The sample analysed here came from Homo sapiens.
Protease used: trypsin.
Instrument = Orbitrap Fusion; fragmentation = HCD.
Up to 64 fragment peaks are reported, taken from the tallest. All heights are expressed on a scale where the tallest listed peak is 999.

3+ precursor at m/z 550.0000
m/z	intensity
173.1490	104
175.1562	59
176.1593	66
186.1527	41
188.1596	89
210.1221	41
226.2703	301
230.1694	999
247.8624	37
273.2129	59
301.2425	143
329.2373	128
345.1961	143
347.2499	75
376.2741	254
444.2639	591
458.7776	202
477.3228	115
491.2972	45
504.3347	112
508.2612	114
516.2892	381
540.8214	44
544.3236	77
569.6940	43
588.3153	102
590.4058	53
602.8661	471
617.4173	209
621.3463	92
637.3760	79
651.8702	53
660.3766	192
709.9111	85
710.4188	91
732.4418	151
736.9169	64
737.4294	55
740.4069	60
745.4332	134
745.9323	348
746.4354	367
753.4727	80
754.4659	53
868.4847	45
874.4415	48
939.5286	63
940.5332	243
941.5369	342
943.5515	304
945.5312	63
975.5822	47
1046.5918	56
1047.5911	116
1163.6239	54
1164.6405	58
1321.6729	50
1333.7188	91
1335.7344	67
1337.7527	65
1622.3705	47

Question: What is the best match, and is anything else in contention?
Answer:
* (tmt)-VN(deam)K(tmt)DDIQK(tmt) 0.99

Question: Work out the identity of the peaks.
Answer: 230.17 is cleaved tag | 301.24 is a1 | 329.24 is b1 | 376.27 is y1 | 444.26 is b2 | 458.78 is b4(2+) | 504.33 is y2 | 516.29 is b5(2+) | 544.32 is p-NH3(3+) | 588.32 is internal-N(deam)K(tmt)D | 602.87 is y6(2+) | 617.42 is y3 | 651.87 is y7-NH3(2+) | 660.38 is y7(2+) | 732.44 is y4

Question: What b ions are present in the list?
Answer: b1, b2, b4 and b5.

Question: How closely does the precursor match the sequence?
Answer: The m/z calculates to 550.0010, so the error is -1.8 ppm.

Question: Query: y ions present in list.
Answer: y1, y2, y3, y4, y6 and y7.

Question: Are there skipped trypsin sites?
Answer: The count is 1, after K3.